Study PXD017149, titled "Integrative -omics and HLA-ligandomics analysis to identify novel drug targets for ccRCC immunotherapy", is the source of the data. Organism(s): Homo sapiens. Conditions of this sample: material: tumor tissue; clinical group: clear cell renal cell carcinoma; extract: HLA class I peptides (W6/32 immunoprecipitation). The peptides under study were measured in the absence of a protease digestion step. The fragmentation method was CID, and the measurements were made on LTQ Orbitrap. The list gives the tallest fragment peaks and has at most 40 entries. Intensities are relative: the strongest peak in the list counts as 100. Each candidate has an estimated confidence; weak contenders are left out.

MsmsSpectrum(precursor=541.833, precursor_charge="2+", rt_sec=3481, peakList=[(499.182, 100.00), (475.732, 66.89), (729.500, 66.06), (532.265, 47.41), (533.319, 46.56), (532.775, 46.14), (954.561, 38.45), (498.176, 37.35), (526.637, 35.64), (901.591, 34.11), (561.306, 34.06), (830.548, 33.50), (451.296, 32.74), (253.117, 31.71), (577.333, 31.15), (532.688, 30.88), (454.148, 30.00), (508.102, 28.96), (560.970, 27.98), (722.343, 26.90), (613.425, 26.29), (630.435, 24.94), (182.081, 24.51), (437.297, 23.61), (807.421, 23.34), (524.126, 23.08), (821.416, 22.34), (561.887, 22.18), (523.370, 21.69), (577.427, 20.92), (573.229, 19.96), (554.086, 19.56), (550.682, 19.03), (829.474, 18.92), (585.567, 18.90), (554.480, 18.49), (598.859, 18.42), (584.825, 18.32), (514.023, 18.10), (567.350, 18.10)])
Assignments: 182.081 is y1, 253.117 is y2, 451.296 is b8²⁺, 533.319 is precursor-NH3²⁺, 630.435 is b5, 729.500 is b6, 830.548 is b7, 901.591 is b8, 954.561 is y8
Likeliest peptide: KFKIIVTAY (prob. 0.99)
Formula: C54H87N11O12
Residues the ladder does not order: F2-I5